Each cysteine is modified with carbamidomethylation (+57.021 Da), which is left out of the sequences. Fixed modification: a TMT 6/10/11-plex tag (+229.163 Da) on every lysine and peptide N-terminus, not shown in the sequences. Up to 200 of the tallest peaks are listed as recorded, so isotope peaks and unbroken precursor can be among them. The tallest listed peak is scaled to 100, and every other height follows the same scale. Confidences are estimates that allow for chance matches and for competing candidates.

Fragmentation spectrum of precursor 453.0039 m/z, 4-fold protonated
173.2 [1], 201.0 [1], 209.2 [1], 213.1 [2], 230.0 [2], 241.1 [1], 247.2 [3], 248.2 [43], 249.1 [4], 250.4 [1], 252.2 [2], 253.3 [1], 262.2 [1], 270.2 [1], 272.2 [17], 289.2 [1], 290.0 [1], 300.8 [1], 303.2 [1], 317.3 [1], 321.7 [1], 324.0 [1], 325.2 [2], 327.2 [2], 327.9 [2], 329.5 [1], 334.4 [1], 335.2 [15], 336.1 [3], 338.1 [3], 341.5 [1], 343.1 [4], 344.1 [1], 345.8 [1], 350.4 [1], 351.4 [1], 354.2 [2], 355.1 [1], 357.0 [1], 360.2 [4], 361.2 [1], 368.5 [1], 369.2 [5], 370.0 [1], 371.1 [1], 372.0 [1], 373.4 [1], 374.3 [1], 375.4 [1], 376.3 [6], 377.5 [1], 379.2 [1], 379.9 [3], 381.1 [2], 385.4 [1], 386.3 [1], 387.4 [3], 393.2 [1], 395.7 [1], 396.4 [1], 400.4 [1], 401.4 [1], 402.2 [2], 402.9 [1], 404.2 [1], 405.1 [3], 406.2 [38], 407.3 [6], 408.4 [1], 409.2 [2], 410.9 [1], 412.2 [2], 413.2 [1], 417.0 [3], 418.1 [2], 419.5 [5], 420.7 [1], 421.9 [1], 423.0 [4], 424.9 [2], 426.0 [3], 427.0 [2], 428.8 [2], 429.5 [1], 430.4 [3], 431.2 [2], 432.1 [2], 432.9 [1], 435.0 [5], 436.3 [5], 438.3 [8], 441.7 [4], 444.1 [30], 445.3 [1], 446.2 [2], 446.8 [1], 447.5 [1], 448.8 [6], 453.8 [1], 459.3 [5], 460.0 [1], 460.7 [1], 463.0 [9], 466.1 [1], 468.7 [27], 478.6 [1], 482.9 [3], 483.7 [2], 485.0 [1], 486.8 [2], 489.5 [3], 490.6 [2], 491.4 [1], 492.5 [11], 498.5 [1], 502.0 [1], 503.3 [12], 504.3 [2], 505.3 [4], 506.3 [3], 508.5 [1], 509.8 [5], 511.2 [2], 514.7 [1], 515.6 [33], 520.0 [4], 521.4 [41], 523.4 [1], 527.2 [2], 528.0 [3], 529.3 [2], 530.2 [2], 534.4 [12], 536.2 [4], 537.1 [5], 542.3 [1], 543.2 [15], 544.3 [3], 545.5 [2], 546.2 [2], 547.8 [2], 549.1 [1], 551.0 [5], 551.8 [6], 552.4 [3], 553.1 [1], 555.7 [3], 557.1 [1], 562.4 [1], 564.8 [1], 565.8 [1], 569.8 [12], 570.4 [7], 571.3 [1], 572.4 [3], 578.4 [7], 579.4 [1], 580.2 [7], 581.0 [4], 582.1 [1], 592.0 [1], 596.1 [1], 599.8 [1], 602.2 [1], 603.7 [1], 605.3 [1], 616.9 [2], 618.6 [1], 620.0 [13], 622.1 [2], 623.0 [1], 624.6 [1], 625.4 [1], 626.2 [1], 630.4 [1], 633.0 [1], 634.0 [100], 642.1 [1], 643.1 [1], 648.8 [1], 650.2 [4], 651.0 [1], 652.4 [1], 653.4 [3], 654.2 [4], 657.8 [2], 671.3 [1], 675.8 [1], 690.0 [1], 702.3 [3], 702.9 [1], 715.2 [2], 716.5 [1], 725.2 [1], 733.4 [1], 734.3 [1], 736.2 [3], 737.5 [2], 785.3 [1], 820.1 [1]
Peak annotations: 272.2 -> y5^2 or b3^2, 343.1 -> b1, 444.1 -> b2, 543.2 -> y5 or b3, 569.8 -> y9^2, 634.0 -> y10^2 or b8^2
Rank 1: LTVEFM[+15.9949]HYIIAAR
How sure: 75%
Observed mass: 1807.986 Da

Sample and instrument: Biological source: Homo sapiens. The sample: run type: fraction series; material: hiPSC-derived pancreatic endocrine cells and adult pancreatic islets (mixed in TMT pool); extract: basic pH reversed-phase peptide fraction. The proteins had been digested by trypsin. The peptide ions were fragmented by CID; the mass spectrometer was Orbitrap Fusion. MS2 resolution: low (0.5 m/z tolerance).